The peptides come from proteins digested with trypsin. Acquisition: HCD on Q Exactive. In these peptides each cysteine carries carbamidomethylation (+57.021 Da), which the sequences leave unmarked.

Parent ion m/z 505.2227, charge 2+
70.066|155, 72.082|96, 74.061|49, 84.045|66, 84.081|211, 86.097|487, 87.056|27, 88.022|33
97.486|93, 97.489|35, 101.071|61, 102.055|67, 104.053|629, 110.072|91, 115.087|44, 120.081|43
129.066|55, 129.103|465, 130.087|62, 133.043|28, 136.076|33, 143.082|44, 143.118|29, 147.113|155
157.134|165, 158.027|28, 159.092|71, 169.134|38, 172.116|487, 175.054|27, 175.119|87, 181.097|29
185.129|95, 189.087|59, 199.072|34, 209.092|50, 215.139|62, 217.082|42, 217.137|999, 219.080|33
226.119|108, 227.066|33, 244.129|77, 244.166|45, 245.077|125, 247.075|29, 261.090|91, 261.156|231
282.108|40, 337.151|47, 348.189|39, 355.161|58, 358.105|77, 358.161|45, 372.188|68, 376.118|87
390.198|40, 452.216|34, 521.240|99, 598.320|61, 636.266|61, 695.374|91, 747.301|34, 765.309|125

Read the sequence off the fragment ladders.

The 2+ precursor ion, m/z 505.2227, has neutral mass 1008.431 Da.

y ladder, read from the C-terminal end, beginning with water plus a proton (19.018):
y1 147.113: +128.095 = K
y2 261.156: +114.043 = N
y3 390.198: +129.042 = E
y4 521.240: +131.042 = M
y5 636.266: +115.026 = D
y6 765.309: +129.043 = E
From the final y ion to the whole peptide (MH+): 244.13 = possibly F + P, or L/I + M (order not shown)

Sequence with mass gaps: (244.13 Da)EDMENK.

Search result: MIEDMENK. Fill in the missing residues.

Gap 244.13 -> MI (244.125)
Whole peptide: calculated 1008.426 Da, measured 1008.431.

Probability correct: 99%
Peak identities: 84.045 imm E-H2O; 84.081 imm K-NH3; 86.097 imm L/I; 87.056 imm N; 102.055 imm E; 104.053 imm M; 129.103 y1-H2O; 130.087 y1-NH3; 147.113 y1; 217.082 int ED-CO; 217.137 a2; 219.080 int DM-CO; 227.066 int ED-H2O; 244.129 y2-NH3; 245.077 int ED; 247.075 int DM; 261.090 int ME; 261.156 y2; 358.105 int EDM-H2O; 358.161 int IED; 372.188 y3-H2O; 376.118 int EDM; 390.198 y3; 521.240 y4; 636.266 y5; 747.301 y6-H2O; 765.309 y6